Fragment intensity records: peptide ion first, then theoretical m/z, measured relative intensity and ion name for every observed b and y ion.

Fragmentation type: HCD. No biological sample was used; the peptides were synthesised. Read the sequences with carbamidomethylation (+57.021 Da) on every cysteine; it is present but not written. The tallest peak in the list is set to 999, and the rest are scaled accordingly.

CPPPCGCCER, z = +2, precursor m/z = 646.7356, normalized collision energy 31
175.119 20 (y_1)
258.091 80 (b_2)
355.143 110 (b_3)
421.141 20 (y_6(2+))
469.668 190 (y_7(2+))
518.194 999 (y_8(2+))
566.720 230 (y_9(2+))
681.244 50 (y_5)
841.275 60 (y_6)
938.328 270 (y_7)
1035.380 659 (y_8)

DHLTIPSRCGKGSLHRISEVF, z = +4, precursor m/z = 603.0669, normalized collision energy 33
166.086 729 (y_1)
253.093 999 (b_2)
265.155 60 (y_2)
366.177 260 (b_3)
444.240 10 (y_7(2+))
467.225 70 (b_4)
580.309 20 (b_5)
594.313 20 (y_5)
610.653 30 (y_16(3+))
665.367 10 (y_12(2+))
672.690 10 (b_18(3+))
677.362 40 (b_6)
715.704 170 (b_19(3+))
719.725 20 (y_19(3+))
748.727 40 (b_20(3+))
750.414 20 (y_6)
887.473 20 (y_7)
915.476 90 (y_16(2+))
1073.053 30 (b_19(2+))

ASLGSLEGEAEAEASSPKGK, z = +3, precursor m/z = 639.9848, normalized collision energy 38
147.113 50 (y_1)
159.076 230 (b_2)
204.134 270 (y_2)
272.160 30 (b_3)
329.182 30 (b_4)
332.229 110 (y_3)
416.214 20 (b_5)
429.282 999 (y_4)
437.735 20 (y_9(2+))
516.314 340 (y_5)
537.775 40 (y_11(2+))
603.346 490 (y_6)
630.807 80 (y_13(2+))
658.341 20 (b_7)
674.383 699 (y_7)
695.328 60 (y_14(2+))
751.870 30 (y_15(2+))
803.426 430 (y_8)
823.897 50 (y_17(2+))
844.405 20 (b_9)
874.463 589 (y_9)
886.421 20 (b_19(2+))
1003.505 330 (y_10)
1074.543 410 (y_11)
1203.585 90 (y_12)
1260.607 360 (y_13)
1389.649 90 (y_14)

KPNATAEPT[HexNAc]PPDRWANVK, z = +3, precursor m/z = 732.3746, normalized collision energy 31
147.113 170 (y_1)
226.155 210 (b_2)
246.181 120 (y_2)
356.685 30 (b_7(2+))
360.224 50 (y_3)
387.224 110 (y_6(2+))
411.235 130 (b_4)
512.283 140 (b_5)
541.791 549 (y_9(2+))
583.320 190 (b_6)
712.362 999 (b_7)
742.381 40 (y_11(2+))
773.442 170 (y_6)
888.469 50 (y_7)
928.463 40 (y_15(2+))
985.521 140 (y_8)
1082.574 569 (y_9)

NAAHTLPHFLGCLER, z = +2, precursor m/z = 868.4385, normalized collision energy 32
175.119 170 (y_1)
186.087 120 (b_2)
257.124 40 (b_3)
304.162 20 (y_2)
394.183 200 (b_4)
495.251 360 (b_9(2+))
564.785 50 (y_9(2+))
577.276 20 (y_4)
608.315 170 (b_6)
621.327 20 (y_10(2+))
634.298 90 (y_5)
671.850 20 (y_11(2+))
740.380 110 (y_12(2+))
747.382 70 (y_6)
775.898 50 (y_13(2+))
842.427 20 (b_8)
894.450 90 (y_7)
1031.509 70 (y_8)
1128.562 999 (y_9)
1241.646 190 (y_10)
1342.694 210 (y_11)
1479.753 60 (y_12)

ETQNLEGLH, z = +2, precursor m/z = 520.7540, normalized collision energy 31
156.077 999 (y_1)
231.098 110 (b_2)
269.161 60 (y_2)
326.182 230 (y_3)
405.709 40 (y_7(2+))
455.225 260 (y_4)
568.309 140 (y_5)
682.352 210 (y_6)
810.410 120 (y_7)

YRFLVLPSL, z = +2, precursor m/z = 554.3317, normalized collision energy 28
132.102 40 (y_1)
219.134 50 (y_2)
316.187 589 (y_3)
396.742 20 (b_6(2+))
429.271 70 (y_4)
445.268 20 (b_7(2+))
580.324 30 (b_4)
679.393 240 (b_5)
792.477 999 (b_6)
976.561 70 (b_8)

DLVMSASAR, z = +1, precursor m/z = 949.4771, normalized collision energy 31
175.119 340 (y_1)
229.118 190 (b_2)
328.187 400 (b_3)
333.188 50 (y_3)
404.225 50 (y_4)
459.227 110 (b_4)
491.257 50 (y_5)
546.259 70 (b_5)
617.296 60 (b_6)
704.328 60 (b_7)
721.366 70 (y_7)
834.450 999 (y_8)